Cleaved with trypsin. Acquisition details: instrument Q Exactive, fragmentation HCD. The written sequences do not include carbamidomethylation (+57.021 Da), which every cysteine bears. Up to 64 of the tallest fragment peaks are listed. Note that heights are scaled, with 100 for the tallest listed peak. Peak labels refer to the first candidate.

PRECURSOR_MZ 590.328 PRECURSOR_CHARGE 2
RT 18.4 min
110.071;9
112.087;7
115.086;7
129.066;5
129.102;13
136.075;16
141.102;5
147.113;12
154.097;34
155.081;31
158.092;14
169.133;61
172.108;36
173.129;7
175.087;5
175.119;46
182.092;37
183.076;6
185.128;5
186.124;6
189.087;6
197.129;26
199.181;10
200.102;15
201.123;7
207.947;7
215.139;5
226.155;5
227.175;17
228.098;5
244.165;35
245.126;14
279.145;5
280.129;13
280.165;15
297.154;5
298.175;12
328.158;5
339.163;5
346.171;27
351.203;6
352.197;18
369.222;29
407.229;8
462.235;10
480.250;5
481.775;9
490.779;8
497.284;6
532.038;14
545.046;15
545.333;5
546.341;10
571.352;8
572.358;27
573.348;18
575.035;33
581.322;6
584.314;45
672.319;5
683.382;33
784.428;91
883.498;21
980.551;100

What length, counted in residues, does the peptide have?
Residues: 11.

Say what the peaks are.
y1 175.119, y3 369.222, y4 497.284, y5 584.314, y7 784.428, y8 883.498, y9 980.551, y9++ 490.779, b2 200.102, b3 297.154, y1-NH3 158.092, y3-NH3 352.197, y9-H2O++ 481.775, b2-H2O 182.092, b2-NH3 183.076, b3-H2O 279.145, b3-NH3 280.129, a2 172.108, precursor-H2O++ 581.322, int. PV-CO 169.133, int. VT-CO 173.129, int. PV 197.129, int. VT 201.123, int. PVT-H2O 280.165, int. PVT 298.175, Imm-R-NH3 112.087

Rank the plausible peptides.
{"QAPVTVSQPPR": "secure, 99%"}

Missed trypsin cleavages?
Missed cleavages: none.